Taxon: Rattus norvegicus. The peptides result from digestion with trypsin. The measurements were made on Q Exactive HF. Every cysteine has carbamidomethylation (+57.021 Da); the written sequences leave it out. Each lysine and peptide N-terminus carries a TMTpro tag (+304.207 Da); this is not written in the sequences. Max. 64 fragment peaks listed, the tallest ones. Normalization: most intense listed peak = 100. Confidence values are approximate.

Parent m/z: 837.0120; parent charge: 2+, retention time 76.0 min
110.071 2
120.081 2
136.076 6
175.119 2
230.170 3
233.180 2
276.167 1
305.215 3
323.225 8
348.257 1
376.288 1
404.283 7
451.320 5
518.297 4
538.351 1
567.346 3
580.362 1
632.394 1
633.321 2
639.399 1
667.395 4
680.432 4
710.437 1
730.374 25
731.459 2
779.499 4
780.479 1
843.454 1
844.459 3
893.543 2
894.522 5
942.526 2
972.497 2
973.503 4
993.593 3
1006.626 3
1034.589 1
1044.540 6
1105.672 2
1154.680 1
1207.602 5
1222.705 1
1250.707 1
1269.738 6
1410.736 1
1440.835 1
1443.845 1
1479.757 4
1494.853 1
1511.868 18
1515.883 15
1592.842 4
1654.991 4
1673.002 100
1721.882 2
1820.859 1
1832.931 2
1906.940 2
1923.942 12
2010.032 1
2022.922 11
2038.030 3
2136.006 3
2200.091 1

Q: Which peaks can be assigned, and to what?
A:
451.320  y1
580.362  y2
667.395  y3
780.479  y4
894.522  y5
993.593  y6
1269.738  y8
404.283  b1
567.346  b2
680.432  b3
779.499  b4
893.543  b5
1006.626  b6
1222.705  b8
376.288  a1
136.076  immonium Y
305.215  cleaved tag

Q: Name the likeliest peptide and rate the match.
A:
1. VYLVNLSEK: 99%

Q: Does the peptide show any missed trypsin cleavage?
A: It has none.

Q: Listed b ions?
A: b1, b2, b3, b4, b5, b6 and b8.